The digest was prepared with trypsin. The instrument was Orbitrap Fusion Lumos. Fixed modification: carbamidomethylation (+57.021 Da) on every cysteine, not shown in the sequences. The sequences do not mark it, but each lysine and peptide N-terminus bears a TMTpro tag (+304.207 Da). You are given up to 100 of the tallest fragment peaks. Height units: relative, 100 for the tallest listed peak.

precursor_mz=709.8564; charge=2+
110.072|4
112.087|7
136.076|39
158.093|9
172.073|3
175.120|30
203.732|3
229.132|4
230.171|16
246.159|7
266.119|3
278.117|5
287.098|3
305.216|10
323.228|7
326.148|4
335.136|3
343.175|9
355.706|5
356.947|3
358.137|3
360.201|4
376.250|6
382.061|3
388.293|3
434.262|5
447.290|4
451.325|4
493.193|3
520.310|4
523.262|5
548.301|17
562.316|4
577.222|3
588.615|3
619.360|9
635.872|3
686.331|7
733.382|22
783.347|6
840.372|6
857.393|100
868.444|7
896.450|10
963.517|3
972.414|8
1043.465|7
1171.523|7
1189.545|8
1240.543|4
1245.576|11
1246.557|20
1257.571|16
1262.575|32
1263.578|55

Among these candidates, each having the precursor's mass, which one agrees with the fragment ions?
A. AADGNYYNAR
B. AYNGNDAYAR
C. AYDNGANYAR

Option: A; peptide: AADGNYYNAR.

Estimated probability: 99%
Ions assigned:
112.09	imm. R-NH3
136.08	imm. Y
158.09	y1-NH3
172.07	int(GN)
175.12	y1
229.13	y2-NH3
246.16	y2
278.12	int(NY)
287.10	int(DGN)
305.22	cleaved tag
335.14	int(GNY)
343.18	y3-NH3
358.14	int(ADGN)
360.20	y3
376.25	b1
447.29	b2
523.26	y4
562.32	b3
686.33	y5
733.38	b5
783.35	y6-NH3
840.37	y7-NH3
857.39	y7
896.45	b6
972.41	y8
1043.47	y9